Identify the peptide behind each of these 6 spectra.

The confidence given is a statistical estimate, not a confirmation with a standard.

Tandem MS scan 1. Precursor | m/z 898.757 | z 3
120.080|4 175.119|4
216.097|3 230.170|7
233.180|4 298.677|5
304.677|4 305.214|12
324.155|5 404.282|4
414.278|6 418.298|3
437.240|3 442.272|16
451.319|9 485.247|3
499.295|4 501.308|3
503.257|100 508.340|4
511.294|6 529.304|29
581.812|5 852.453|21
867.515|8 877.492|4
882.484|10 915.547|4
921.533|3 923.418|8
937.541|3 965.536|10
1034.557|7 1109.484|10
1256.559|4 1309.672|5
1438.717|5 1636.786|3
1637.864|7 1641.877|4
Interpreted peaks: 120.080 -> Imm-F, 175.119 -> y1, 216.097 -> SQ internal, 304.677 -> b3-18^2+, 305.214 -> tag ion, 324.155 -> PPE internal, 414.278 -> a1, 437.240 -> PPEL internal, 442.272 -> b1, 485.247 -> y5-18, 501.308 -> a2, 503.257 -> y5, 511.294 -> b2-18, 529.304 -> b2, 581.812 -> b8-18^2+, 852.453 -> b5, 923.418 -> y9, 937.541 -> a6, 965.536 -> b6, 1034.557 -> b7-18, 1109.484 -> y11, 1256.559 -> y12, 1309.672 -> b9, 1438.717 -> b10
Leading candidate: (tmtpro)-HSPPELSQEEFGESFADPGSSR (confidence 90%)
PTMs: a TMTpro tag on the N-terminus
Bond coverage: 10 of 21

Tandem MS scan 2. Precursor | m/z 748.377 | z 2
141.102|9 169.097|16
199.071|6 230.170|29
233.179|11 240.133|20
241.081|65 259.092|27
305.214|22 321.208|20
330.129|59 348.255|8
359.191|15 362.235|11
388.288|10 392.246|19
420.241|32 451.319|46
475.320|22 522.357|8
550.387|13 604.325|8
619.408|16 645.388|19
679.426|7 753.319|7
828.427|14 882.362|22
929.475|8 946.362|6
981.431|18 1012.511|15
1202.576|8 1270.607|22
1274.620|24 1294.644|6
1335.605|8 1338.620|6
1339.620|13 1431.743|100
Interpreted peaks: 305.214 -> tag ion, 392.246 -> a1, 420.241 -> b1, 451.319 -> y1, 550.387 -> y2, 604.325 -> b3-64, 679.426 -> y3, 753.319 -> b4-64, 828.427 -> y4, 882.362 -> b5-64, 929.475 -> y5, 946.362 -> b5, 981.431 -> b6-64, 1012.511 -> y6-64
Leading candidate: [+304.2071]-DM[+15.9949]TC[+45.9877]EVK[+304.2071] (confidence 90%)

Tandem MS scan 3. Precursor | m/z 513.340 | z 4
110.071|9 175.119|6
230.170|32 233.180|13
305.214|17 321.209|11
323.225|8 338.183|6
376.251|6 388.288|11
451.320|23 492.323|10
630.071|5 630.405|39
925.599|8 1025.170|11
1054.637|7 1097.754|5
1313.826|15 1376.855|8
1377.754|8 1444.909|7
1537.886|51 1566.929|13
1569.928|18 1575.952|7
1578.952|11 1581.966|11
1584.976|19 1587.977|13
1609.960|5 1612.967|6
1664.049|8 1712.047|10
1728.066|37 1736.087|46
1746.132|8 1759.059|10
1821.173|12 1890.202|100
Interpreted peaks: 305.214 -> tag ion, 451.320 -> y1, 925.599 -> a3, 1054.637 -> b4, 1097.754 -> y4, 1313.826 -> y6
Leading candidate: (tmtpro)-K(tmtpro)SETLK(tmtpro)K(tmtpro) (confidence 90%)
PTMs: a TMTpro tag on the N-terminus, a TMTpro tag on K1, a TMTpro tag on K6 and a TMTpro tag on K7
Bond coverage: 4 of 6

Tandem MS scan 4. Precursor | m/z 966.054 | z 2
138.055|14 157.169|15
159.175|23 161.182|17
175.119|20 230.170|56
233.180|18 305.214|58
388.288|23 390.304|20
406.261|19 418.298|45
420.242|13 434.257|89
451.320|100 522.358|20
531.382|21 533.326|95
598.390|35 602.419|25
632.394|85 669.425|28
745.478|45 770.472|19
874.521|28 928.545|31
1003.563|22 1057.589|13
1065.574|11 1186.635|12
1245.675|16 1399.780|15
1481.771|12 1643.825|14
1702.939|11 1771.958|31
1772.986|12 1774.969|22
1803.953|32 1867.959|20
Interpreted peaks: 305.214 -> tag ion, 406.261 -> a1, 434.257 -> b1, 451.320 -> y1, 533.326 -> b2, 598.390 -> y2, 632.394 -> b3, 669.425 -> y3, 745.478 -> b4, 770.472 -> y4, 874.521 -> b5, 928.545 -> y6, 1003.563 -> b6, 1057.589 -> y7, 1186.635 -> y8
Leading candidate: (tmtpro)-EVVLEEGTTAFK(tmtpro) (confidence 99%)
PTMs: a TMTpro tag on the N-terminus and a TMTpro tag on K12
Bond coverage: 10 of 11

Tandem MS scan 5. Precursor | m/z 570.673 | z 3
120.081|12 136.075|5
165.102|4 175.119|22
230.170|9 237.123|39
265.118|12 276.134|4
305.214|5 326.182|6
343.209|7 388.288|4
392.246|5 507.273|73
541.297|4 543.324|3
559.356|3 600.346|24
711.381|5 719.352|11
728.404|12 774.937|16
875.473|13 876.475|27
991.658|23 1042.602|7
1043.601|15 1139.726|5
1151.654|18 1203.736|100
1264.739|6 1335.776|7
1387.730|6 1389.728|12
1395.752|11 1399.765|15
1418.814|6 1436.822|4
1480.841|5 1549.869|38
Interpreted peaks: 175.119 -> y1, 305.214 -> tag ion, 392.246 -> b1, 507.273 -> b2, 559.356 -> y5, 719.352 -> b4, 991.658 -> y6, 1151.654 -> b5, 1203.736 -> y8, 1264.739 -> b6, 1335.776 -> b7, 1418.814 -> b8-18, 1436.822 -> b8
Leading candidate: (tmtpro)-SDPDK(tmtpro)LATVR (confidence 99%)
PTMs: a TMTpro tag on the N-terminus and a TMTpro tag on K5
Bond coverage: 8 of 9

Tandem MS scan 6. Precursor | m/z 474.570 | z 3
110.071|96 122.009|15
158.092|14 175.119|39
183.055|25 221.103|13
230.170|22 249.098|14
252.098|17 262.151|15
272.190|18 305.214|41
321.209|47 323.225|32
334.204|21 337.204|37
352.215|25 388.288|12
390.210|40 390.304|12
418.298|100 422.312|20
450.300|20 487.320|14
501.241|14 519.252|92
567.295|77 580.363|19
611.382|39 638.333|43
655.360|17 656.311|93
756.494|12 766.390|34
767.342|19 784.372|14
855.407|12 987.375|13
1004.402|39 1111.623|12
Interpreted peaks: 110.071 -> Imm-H, 158.092 -> y1-17, 175.119 -> y1, 262.151 -> y2, 305.214 -> tag ion, 390.210 -> y3, 390.304 -> a1, 418.298 -> b1, 501.241 -> y4-18, 519.252 -> y4, 567.295 -> b2, 638.333 -> b3, 656.311 -> y5, 766.390 -> b4, 767.342 -> y6-17, 784.372 -> y6, 855.407 -> y7, 987.375 -> y8-17, 1004.402 -> y8
Leading candidate: [+304.2071]-IC[+45.9877]AQHEQSR (confidence 90%)

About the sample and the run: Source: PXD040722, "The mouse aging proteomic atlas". Derived from Mus musculus. Peptides were generated by digestion with trypsin. What were the spectra measured on? Orbitrap Fusion Lumos.